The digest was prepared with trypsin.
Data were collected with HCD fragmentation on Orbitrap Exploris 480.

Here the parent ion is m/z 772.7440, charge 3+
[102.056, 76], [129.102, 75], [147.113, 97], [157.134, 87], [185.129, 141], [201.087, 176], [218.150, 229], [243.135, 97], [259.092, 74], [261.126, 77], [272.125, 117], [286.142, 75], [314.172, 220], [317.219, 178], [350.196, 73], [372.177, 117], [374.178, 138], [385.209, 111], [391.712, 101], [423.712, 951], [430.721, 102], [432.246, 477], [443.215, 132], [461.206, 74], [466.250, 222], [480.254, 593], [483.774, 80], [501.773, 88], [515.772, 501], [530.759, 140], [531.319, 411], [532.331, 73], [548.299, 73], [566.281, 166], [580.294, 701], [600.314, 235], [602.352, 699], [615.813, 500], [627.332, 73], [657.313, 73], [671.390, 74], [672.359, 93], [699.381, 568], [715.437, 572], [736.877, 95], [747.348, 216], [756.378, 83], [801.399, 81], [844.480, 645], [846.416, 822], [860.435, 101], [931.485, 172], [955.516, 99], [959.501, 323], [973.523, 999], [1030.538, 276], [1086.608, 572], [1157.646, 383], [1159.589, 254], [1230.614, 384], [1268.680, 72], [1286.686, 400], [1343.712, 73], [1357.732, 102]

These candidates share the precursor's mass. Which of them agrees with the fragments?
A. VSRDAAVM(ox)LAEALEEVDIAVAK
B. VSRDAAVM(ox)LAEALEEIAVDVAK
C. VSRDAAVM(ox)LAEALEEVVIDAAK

B - VSRDAAVM(ox)LAEALEEIAVDVAK. Series b and y, matched ions: 27 for A, 30 for B and 26 for C.

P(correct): 0.99
Fragment ions: 973.52: y9, 423.71: b8^2, 846.42: b8, 580.29: b11^2, 602.35: y6, 844.48: y8, 480.25: b9^2, 715.44: y7, 1086.61: y10, 699.38: b7, 515.77: b10^2, 615.81: b12^2, 432.25: y4, 531.32: y5, 1286.69: y12, 1230.61: b12, 1157.65: y11, 959.50: b9, 1030.54: b10, 1159.59: b11, 600.31: b6, 218.15: y2, 314.17: internal LAE, 317.22: y3, 201.09: internal AE, 185.13: internal LA, 443.22: internal EALE, 272.13: internal AEA, 372.18: internal LEE, 385.21: internal LAEA, 1357.73: y13, 955.52: y9-H2O, 147.11: y1, 243.14: internal LE, 736.88: b14^2, 672.36: b13^2, 157.13: internal LA-CO, 801.40: b15^2, 261.13: internal M(ox)L, 102.06: Imm-E, 129.10: y1-H2O, 286.14: internal AVD, 461.21: internal M(ox)LAE, 671.39: a7, 259.09: internal EE, 1343.71: b13, 350.20: b7^2, 1268.68: y12-H2O